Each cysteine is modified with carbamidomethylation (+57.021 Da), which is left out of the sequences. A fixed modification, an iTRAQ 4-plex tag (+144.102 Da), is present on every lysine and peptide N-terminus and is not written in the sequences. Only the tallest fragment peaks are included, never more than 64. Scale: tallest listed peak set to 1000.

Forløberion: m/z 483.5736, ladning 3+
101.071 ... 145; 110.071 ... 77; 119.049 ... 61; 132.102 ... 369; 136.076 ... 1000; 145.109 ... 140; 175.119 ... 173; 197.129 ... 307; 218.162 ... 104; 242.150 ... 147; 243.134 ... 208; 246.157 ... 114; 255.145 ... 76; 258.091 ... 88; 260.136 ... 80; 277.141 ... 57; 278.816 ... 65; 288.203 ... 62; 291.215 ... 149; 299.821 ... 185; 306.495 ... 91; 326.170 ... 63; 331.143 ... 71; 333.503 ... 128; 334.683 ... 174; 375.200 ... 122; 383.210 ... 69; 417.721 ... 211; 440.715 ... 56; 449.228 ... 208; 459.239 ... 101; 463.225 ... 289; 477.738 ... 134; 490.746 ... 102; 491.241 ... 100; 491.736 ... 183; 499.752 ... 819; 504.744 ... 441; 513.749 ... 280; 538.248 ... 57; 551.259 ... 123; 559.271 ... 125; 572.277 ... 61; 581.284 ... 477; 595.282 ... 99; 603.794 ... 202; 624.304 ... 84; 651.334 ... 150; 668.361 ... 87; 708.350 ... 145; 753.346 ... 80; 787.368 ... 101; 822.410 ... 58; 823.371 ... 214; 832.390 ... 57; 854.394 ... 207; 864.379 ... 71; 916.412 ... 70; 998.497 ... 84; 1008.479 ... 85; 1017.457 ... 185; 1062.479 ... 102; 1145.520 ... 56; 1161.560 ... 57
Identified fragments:
imm(Y): 136.076
b7-H2O^2: 504.744
y1: 132.102
b6^2: 463.225
b7^2: 513.749
y2-NH3: 243.134
b4^2: 334.683
b4-NH3: 651.334
y2-H2O: 242.150
imm(Q): 101.071
cleaved tag: 145.109
b2: 375.200
b1: 246.157
a1: 218.162
b8^2: 595.282
b4: 668.361
b7-H2O: 1008.479
imm(H): 110.071
b5^2: 383.210
b4-NH3^2: 326.170
Top candidate: TEHRPCTYQL
Certainty: 99%
Mods: only the fixed ones
Precursor mass error: -0.7 ppm
Intensity explained: 40%
Bonds covered: 8 of 9
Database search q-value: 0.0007
Organism: Mus musculus
Observed mass: 1447.699 Da
Termini: one end was not made by the enzyme

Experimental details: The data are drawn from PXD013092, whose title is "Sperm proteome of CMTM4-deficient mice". This sample is of Mus musculus origin. Sample conditions: material: sperm; itraq mix: Cmtm4 knockout and wild type. Enzymatic digestion was performed using trypsin. What were the spectra measured on? Q Exactive.